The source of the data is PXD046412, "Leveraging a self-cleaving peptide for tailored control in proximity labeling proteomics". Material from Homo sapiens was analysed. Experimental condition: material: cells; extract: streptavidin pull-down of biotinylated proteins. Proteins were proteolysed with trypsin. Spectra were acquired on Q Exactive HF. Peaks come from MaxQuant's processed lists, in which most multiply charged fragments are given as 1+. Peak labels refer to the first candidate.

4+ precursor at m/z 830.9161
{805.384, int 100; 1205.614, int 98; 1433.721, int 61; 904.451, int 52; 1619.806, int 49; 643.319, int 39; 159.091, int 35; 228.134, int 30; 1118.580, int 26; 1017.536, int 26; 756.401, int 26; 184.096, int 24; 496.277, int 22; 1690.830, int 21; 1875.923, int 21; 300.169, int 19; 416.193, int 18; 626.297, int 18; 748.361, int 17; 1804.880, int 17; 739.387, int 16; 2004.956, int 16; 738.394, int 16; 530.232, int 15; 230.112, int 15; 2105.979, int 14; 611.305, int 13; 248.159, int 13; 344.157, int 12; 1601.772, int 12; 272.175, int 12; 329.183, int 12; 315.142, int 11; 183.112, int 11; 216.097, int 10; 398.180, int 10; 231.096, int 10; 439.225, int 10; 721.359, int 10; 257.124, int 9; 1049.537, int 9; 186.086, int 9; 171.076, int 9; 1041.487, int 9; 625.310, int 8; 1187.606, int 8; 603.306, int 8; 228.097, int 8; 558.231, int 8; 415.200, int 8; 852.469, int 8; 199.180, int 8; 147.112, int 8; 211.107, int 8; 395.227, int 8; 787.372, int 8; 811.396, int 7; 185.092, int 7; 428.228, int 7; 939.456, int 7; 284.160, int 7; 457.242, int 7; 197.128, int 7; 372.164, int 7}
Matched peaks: 147.112 is y1 +K; 248.159 is y2 +T; 395.227 is y3 +F; 496.277 is y4 +T; 611.305 is y5 +D; 748.361 is y6 +H; 805.384 is y7 +G; 904.451 is y8 +V; 1017.536 is y9 +L; 1118.580 is y10 +T; 1205.614 is y11 +S; 603.306 is y11++; 1433.721 is y12 +K[Succinyl]; 1619.806 is y13 +W; 1690.830 is y14 +A; 1804.880 is y15 +N; 1875.923 is y16 +A; 2004.956 is y17 +E; 228.134 is b2 +IN; 329.183 is b3 +T; 457.242 is b4 +Q; 643.319 is b5 +W; 756.401 is b6 +L; 787.372 is y7-H2O; 1187.606 is y11-H2O; 211.107 is b2-NH3; 439.225 is b4-H2O; 625.310 is b5-H2O; 626.297 is b5-NH3; 738.394 is b6-H2O; 852.469 is b7-NH3; 186.086 is int AN; 216.097 is int NT; 230.112 is int TQ; 231.096 is int TE; 257.124 is int ANA; 272.175 is int WL-CO; 300.169 is int WL; 315.142 is int QW; 344.157 is int NTQ; 372.164 is int NAW; 398.180 is int TQW-H2O; 415.200 is int WK[Succinyl]; 416.193 is int TQW; 428.228 is int QWL; 530.232 is int NTQW; 159.091 is imm. W
Best candidate: INTQWLLTSGTTEANAWK[Succinyl]STLVGHDTFTK (confidence 0.90)
Calculated monoisotopic mass: 3319.6361 Da
Mass error: -0.2 ppm
Backbone bonds with an ion: 22 of 28
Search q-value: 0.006
Species: Streptomyces avidinii
Neutral mass: 3319.635 Da